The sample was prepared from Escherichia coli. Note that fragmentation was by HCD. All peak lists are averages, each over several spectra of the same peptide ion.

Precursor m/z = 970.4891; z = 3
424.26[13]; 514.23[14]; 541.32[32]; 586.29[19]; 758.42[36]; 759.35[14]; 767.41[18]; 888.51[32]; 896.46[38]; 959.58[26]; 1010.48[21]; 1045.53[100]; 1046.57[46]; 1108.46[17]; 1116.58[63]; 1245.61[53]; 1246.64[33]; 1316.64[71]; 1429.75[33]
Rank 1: Q(-17.03)PVYNPATGDVLLEIAEASAEQVDAAVR
Confidence in the match: 0.60
Peak assignments: y10 1045.53; y13 1316.64; y11 1116.58; y12 1245.61; y7 758.42; y14 1429.75